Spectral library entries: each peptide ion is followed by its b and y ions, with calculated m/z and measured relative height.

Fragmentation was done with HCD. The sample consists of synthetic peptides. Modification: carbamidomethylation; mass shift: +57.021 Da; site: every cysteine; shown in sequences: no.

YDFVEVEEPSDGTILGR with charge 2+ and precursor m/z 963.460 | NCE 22
175.119	2	y1
232.140	12	y2
279.098	6	b2
345.224	9	y3
426.166	27	b3
458.309	3	y4
525.234	15	b4
616.378	7	y6
654.277	26	b5
701.346	2	y13 2+
731.405	2	y7
750.881	2	y14 2+
753.345	23	b6
818.437	2	y8
824.415	4	y15 2+
882.388	17	b7
915.489	100	y9
1011.431	28	b8
1044.532	37	y10
1173.575	53	y11
1272.643	29	y12
1401.686	28	y13
1500.754	4	y14
1581.696	1	b14
1694.780	2	b15

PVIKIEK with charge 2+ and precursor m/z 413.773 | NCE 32
147.113	36	y1
197.128	76	b2
276.155	27	y2
310.213	15	b3
315.713	2	y5 2+
365.247	5	y6 2+
389.239	61	y3
438.307	10	b4
517.334	41	y4
551.392	8	b5
630.419	100	y5
680.434	11	b6
729.487	51	y6

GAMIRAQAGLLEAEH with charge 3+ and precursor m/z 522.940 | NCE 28
129.066	19	b2
156.077	100	y1
260.106	10	b3
285.119	11	y2
299.645	16	y5 2+
300.668	2	b6 2+
356.156	18	y3
364.697	7	b7 2+
400.216	6	b8 2+
420.217	4	y8 2+
428.727	7	b9 2+
485.199	45	y4
485.269	6	b10 2+
529.292	6	b5
597.815	29	y11 2+
598.283	66	y5
600.329	9	b6
641.850	2	b13 2+
654.357	77	y12 2+
706.372	4	b14 2+
711.367	23	y6
719.877	96	y13 2+
728.387	19	b7
768.389	18	y7
799.424	9	b8
839.426	13	y8
856.446	30	b9
969.530	19	b10

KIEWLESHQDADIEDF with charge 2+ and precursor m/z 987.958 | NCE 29
166.086	10	y1
242.186	5	b2
281.113	9	y2
371.229	8	b3
410.156	5	y3
523.240	2	y4
557.308	5	b4
576.296	4	b9 2+
633.809	12	b10 2+
638.267	1	y5
669.328	8	b11 2+
670.392	8	b5
709.304	2	y6
726.841	100	b12 2+
783.383	28	b13 2+
799.435	9	b6
847.905	35	b14 2+
886.467	3	b7
905.418	42	b15 2+
952.389	2	y8
1023.526	7	b8
1089.448	4	y9
1151.584	4	b9
1176.480	5	y10
1266.611	4	b10
1305.523	2	y11
1337.648	3	b11
1418.607	1	y12
1452.675	3	b12
1565.759	1	b13

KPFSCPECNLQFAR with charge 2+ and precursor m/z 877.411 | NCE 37
175.119	25	y1
226.155	16	b2
246.156	5	y2
373.223	9	b3
393.224	10	y3
454.724	3	y7 2+
460.255	4	b4
521.283	7	y4
567.772	6	y9 2+
620.286	8	b5
634.367	6	y5
647.787	4	y10 2+
748.410	6	y6
908.441	26	y7
1037.483	10	y8
1134.536	100	y9
1294.567	24	y10
1381.599	55	y11
1528.667	24	y12
1625.720	25	y13

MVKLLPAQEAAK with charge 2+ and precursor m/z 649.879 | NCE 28
147.113	24	y1
218.150	2	y2
231.116	8	b2
289.187	3	y3
359.211	10	b3
418.230	2	y4
472.295	32	b4
505.789	1	b9 2+
534.824	53	y10 2+
546.288	3	y5
584.358	5	y11 2+
585.379	29	b5
617.325	3	y6
714.378	100	y7
827.462	44	y8
940.546	32	y9
1010.570	1	b9
1068.641	11	y10
1081.607	1	b10
1167.710	2	y11

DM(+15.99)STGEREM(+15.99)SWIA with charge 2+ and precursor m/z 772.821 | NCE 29
203.139	76	y2
263.070	100	b2
350.102	20	b3
389.218	4	y3
451.149	6	b4
508.171	4	b5
535.200	22	b9 2+
578.716	41	b10 2+
637.213	4	b6
671.756	43	b11 2+
728.298	7	b12 2+
793.315	9	b7
908.429	7	y7
922.357	11	b8
1037.472	2	y8
1069.392	35	b9
1094.494	17	y9
1156.425	69	b10
1195.541	11	y10
1282.573	24	y11
1342.504	50	b11

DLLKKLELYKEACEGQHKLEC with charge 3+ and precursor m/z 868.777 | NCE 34
179.048	65	y1
229.118	100	b2
308.091	15	y2
342.202	20	b3
421.175	8	y3
470.297	3	b4
549.270	35	y4
598.392	11	b5
616.263	6	y10 2+
622.884	8	b10 2+
686.329	27	y5
687.406	5	b11 2+
711.476	15	b6
722.924	8	b12 2+
744.832	10	y12 2+
814.388	2	y6
826.364	8	y13 2+
840.519	11	b7
867.461	3	b14 2+
871.409	15	y7
882.906	6	y14 2+
947.427	9	y15 2+
953.603	10	b8
960.001	4	b16 2+
1000.452	9	y8
1003.969	16	y16 2+
1028.530	4	b17 2+
1068.017	17	y17 2+
1092.578	7	b18 2+
1116.666	12	b9
1132.064	8	y18 2+
1160.482	17	y9
1188.606	4	y19 2+
1231.519	21	y10
1360.562	12	y11
1488.657	8	y12
1651.720	3	y13

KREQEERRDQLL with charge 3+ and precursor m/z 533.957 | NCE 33
400.741	29	y6 2+
465.262	100	y7 2+
614.313	14	b9 2+
671.347	29	b5